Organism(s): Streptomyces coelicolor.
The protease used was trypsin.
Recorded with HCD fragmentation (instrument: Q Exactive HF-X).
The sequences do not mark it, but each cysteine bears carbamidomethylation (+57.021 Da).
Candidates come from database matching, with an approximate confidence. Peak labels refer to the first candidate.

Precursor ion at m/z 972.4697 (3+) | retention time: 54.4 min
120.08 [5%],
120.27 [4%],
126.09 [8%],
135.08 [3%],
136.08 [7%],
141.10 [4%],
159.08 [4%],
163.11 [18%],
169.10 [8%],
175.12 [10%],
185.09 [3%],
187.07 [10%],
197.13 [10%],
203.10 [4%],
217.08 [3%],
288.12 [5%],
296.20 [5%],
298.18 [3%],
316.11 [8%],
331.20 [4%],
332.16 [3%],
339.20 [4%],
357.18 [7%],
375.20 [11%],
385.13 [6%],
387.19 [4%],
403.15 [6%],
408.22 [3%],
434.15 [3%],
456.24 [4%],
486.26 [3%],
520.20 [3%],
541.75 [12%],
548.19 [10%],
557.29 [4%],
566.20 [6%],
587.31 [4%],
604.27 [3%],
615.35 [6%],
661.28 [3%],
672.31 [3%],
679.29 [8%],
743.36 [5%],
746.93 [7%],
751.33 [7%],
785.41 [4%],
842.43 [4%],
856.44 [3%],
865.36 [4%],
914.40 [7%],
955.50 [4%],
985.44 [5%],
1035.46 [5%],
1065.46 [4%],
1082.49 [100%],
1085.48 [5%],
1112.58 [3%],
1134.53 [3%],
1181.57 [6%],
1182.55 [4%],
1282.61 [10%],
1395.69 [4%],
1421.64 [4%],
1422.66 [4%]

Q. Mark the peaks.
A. imm F (120.08) | imm K(ac)-NH3 (126.09) | imm Y (136.08) | internal PA-CO (141.10) | a2+ (159.08) | internal PA (169.10) | y1+ (175.12) | b2+ (187.07) | internal VP (197.13) | internal ES (217.08) | a3+ (288.12) | internal TVP (298.18) | b3+ (316.11) | internal PAY (332.16) | internal GEK[+42.0106] (357.18) | y3+ (375.20) | b4-H2O+ (385.13) | internal VTDA (387.19) | b4+ (403.15) | internal GEK[+42.0106]V (456.24) | internal K[+42.0106]VTD (486.26) | y9++ (541.75) | b5-H2O+ (548.19) | b5+ (566.20) | y5+ (604.27) | b6-H2O+ (661.28) | b6+ (679.29) | y6+ (751.33) | b8+ (865.36) | y7+ (914.40) | y8+ (985.44) | b9+ (1035.46) | y9-NH3+ (1065.46) | y9+ (1082.49) | b10+ (1134.53) | y10+ (1181.57) | y11+ (1282.61) | y12+ (1395.69) | b13+ (1421.64)

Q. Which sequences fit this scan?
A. DAESYLGEK[+42.0106]VTDAVITVPAYFNDAER
Confidence: secure
Runners-up: none found

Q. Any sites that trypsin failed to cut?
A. None present.

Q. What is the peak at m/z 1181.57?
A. m/z 1181.57, ion y10+, the last 10 residues (VPAYFNDAER), charge 1+.

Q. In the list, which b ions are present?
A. b2, b3, b4, b5, b6, b8, b9, b10 and b13.

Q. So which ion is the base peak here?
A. The peak at m/z 1082.49 is y9+: the last 9 residues (PAYFNDAER), charge 1+.